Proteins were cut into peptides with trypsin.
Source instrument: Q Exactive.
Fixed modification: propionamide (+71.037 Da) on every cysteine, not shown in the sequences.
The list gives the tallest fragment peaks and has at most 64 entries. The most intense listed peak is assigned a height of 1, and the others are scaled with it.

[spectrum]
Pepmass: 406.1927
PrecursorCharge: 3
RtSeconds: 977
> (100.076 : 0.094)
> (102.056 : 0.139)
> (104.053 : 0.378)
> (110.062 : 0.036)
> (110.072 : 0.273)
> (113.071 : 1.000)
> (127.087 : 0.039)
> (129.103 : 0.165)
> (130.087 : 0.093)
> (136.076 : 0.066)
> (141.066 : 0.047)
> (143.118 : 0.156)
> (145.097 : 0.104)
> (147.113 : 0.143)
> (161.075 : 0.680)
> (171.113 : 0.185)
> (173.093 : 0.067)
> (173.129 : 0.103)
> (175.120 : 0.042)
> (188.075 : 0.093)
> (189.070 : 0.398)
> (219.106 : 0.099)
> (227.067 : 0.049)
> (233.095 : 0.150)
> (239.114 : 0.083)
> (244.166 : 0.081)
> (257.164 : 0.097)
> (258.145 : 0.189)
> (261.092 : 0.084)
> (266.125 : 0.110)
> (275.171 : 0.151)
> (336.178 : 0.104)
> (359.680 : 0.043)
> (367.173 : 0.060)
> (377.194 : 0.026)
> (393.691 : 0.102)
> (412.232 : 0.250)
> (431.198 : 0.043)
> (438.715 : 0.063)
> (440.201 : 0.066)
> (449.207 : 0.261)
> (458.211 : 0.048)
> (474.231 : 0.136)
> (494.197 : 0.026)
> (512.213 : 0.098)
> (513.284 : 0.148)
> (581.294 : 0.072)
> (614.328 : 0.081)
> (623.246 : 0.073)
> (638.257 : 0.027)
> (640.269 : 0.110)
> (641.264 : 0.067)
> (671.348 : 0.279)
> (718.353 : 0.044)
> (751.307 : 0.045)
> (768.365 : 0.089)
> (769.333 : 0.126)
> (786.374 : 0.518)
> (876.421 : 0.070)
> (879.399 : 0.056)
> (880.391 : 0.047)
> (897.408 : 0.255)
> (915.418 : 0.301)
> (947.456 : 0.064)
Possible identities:
1. LGMEN(deam)GTTHQK, probability 0.80
2. IGMEN(deam)GTTHQK, probability 0.20
Neutral mass: 1215.556 Da
Annotated peaks (first sequence):
102.056	E immonium
104.053	M immonium
110.072	H immonium
129.103	y1-H2O
130.087	y1-NH3
143.118	a2
147.113	y1
161.075	GM-CO internal
171.113	b2
189.070	GM internal
233.095	ME-CO internal
239.114	TH internal
258.145	y2-NH3
261.092	ME internal
266.125	HQ internal
275.171	y2
336.178	y6++
367.173	THQ internal
393.691	y7++
412.232	y3
431.198	b4
449.207	y8-H2O++
458.211	y8++
513.284	y4
614.328	y5
671.348	y6
768.365	y7-H2O
786.374	y7
897.408	y8-H2O
915.418	y8